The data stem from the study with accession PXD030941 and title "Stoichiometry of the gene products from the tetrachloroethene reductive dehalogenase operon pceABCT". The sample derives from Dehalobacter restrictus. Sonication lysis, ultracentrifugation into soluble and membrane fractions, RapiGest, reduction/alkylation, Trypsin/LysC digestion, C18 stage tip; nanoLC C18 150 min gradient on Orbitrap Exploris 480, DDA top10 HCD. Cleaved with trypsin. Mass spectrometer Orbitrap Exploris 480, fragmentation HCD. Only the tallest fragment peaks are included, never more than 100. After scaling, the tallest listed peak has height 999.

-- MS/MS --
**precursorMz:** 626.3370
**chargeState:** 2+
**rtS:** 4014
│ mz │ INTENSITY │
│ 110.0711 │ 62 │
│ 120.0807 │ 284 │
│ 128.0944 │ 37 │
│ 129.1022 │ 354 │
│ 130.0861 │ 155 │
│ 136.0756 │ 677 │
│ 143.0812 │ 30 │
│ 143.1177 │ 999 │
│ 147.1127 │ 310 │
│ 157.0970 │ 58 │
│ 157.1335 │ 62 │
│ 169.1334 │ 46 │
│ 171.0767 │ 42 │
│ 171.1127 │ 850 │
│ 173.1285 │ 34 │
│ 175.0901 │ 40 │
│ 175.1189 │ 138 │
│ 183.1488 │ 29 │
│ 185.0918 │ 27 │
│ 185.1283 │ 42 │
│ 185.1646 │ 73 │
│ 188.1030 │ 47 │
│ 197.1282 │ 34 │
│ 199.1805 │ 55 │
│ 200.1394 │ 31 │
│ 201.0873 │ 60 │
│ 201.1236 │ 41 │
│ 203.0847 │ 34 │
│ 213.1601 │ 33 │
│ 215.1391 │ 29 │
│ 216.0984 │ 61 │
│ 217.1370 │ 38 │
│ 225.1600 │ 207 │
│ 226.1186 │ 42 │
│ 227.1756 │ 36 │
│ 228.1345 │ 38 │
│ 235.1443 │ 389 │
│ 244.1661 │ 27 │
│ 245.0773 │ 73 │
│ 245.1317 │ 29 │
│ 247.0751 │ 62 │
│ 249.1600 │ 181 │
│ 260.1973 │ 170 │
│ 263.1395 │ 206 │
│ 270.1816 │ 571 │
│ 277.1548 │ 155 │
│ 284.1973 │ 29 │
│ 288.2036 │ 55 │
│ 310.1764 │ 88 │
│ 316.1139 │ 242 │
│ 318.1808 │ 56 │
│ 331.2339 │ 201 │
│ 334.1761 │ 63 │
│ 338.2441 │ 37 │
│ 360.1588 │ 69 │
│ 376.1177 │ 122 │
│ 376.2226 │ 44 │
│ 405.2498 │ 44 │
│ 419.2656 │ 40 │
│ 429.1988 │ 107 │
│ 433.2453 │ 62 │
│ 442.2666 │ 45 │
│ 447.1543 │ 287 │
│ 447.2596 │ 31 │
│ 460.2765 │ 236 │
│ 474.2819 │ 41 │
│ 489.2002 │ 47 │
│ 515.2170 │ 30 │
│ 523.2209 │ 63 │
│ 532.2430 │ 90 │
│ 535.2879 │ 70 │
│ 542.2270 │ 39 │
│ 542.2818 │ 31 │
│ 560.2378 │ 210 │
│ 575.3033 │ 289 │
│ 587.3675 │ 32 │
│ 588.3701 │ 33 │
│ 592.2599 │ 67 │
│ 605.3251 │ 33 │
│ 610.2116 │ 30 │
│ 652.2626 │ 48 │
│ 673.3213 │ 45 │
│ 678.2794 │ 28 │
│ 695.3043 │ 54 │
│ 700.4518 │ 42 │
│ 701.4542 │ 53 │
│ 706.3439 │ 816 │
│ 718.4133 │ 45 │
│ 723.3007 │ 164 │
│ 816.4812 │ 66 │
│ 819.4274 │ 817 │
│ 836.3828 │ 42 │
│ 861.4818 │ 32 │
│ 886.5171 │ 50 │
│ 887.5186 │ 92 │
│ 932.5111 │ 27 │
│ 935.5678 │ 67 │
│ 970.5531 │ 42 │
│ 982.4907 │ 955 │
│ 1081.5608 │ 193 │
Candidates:
  GLVYLMDEAIK	99%
Elemental formula: C57H94N12O17S
Explained intensity: 74%
Backbone bonds with an ion: 9 of 10
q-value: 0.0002
Protein match: Glutamate dehydrogenase (GQ588_12140, A0A857DL77)
Organism: Dehalobacter restrictus
Precursor neutral mass: 1250.659 Da
Residues the ladder does not order: G1-L2
Peak assignments: 147.11 -> y1+ | 260.20 -> y2+ | 331.23 -> y3+ | 460.28 -> y4+ | 575.30 -> y5+ | 706.34 -> y6+ | 819.43 -> y7+ | 982.49 -> y8+ | 1081.56 -> y9+ | 171.11 -> b2+ | 270.18 -> b3+ | 433.25 -> b4+ | 129.10 -> y1-H2O+ | 130.09 -> y1-NH3+ | 442.27 -> y4-H2O+ | 143.12 -> a2+ | 405.25 -> a4+ | 157.13 -> internal AI-CO | 185.13 -> internal AI | 185.16 -> internal LV-CO | 201.09 -> internal EA | 213.16 -> internal LV | 217.14 -> internal LM-CO | 235.14 -> internal VY-CO | 245.08 -> internal DE | 245.13 -> internal LM | 247.08 -> internal MD | 249.16 -> internal YL-CO | 263.14 -> internal VY | 277.15 -> internal YL | 316.11 -> internal DEA | 360.16 -> internal LMD | 376.12 -> internal MDE | 376.22 -> internal LVY | 429.20 -> internal DEAI | 447.15 -> internal MDEA | 489.20 -> internal LMDE | 523.22 -> internal YLMD | 136.08 -> imm Y